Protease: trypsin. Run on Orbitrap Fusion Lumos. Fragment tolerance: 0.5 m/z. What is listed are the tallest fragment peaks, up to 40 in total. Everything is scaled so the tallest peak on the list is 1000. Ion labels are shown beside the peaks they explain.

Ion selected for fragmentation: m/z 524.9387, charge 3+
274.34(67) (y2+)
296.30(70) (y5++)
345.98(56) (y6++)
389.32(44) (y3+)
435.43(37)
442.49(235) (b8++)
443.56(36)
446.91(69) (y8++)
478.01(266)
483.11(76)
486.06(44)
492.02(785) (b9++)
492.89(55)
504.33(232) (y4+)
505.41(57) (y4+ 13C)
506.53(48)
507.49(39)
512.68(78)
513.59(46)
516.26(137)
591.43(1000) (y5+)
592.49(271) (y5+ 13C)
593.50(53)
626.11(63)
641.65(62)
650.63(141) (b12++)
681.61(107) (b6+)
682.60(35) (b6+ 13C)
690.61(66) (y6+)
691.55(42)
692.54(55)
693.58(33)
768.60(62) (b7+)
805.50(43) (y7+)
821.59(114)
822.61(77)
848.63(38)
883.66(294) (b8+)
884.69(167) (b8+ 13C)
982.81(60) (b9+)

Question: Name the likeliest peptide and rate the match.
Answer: LLHFAVSDVSDDVR
Match confidence: very high, 99%

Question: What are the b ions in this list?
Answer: b6, b7, b8, b9 and b12.

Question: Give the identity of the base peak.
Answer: m/z 591.43: y5+, the last 5 residues (SDDVR), charge 1+.